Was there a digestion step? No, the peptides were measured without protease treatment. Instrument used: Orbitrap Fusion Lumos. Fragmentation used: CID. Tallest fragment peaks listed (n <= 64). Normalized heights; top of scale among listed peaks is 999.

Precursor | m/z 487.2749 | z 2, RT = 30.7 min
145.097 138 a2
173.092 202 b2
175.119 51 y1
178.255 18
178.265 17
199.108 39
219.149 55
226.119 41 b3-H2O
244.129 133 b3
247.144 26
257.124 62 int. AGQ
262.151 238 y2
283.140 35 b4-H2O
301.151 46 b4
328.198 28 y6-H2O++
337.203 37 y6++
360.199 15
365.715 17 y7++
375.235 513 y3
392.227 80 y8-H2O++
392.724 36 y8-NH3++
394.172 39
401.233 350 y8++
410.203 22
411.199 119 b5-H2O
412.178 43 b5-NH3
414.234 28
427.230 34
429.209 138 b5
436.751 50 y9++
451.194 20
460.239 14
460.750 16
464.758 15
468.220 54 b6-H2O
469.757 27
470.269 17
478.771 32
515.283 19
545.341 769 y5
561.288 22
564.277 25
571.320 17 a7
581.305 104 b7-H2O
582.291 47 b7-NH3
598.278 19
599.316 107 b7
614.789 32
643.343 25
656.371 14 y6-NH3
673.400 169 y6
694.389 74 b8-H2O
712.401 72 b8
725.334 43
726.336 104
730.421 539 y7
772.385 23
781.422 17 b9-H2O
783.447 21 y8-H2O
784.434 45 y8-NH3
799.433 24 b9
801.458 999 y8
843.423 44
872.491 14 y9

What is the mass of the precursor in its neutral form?
972.535 Da, the result of (m/z minus 1.00728) times 2.

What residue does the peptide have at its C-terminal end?
Arginine, i.e. R.

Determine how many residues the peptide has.
10 residues in total.

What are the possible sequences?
{"TAAGQGILSR": "secure, 99%"}

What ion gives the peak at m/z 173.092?
The annotation at m/z 173.092 is b2, which stands for the first 2 residues (TA), charge 1+.

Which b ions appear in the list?
b2, b3, b4, b5, b7, b8 and b9.

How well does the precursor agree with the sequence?
Expected m/z 487.2749; deviation 0.0 ppm.

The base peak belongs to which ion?
Ion: y8. m/z: 801.458. Corresponds to the last 8 residues (AGQGILSR), charge 1+.